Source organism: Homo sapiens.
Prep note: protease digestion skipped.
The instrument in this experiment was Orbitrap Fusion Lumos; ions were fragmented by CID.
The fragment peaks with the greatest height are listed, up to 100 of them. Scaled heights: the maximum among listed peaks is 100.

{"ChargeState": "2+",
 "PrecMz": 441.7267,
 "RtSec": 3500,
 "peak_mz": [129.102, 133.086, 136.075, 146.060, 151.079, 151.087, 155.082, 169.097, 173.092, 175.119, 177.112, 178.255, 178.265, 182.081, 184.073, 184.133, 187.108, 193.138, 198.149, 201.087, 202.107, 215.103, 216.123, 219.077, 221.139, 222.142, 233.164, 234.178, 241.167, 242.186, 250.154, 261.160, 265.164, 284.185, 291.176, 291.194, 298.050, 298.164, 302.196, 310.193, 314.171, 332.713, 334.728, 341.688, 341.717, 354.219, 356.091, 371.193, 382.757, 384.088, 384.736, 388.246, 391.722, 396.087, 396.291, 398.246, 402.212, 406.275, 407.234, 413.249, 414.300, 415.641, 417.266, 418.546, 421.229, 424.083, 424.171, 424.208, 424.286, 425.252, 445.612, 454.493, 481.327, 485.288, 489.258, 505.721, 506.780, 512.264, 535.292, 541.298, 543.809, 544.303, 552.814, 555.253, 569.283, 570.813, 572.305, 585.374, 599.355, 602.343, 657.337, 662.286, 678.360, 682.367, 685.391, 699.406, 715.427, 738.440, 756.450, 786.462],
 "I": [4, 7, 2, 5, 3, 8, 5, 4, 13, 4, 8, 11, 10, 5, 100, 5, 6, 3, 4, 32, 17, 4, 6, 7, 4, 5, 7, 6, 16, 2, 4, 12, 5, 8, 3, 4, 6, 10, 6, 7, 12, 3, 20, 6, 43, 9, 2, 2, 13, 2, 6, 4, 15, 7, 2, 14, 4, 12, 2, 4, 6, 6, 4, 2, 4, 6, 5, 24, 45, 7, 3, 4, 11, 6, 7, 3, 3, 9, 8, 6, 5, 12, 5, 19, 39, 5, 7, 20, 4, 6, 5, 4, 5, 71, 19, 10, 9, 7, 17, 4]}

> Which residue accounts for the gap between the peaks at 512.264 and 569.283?
Observed difference: 57.019. Matching residue: glycine (G). Residue mass: 57.021.

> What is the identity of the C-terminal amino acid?
That is tryptophan (W).

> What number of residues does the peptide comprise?
A total of 8 residues.

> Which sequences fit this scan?
AELGGLHW
ID confidence: secure

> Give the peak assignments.
y4 = 512.264; y5 = 569.283; y6 = 682.367; y6^2 = 341.688; b2 = 201.087; b3 = 314.171; b4 = 371.193; b6 = 541.298; b7 = 678.360; a2 = 173.092

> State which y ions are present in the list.
y4, y5 and y6.

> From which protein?
Roundabout homolog 4 (ROBO4, Q8WZ75), residues 308 to 315.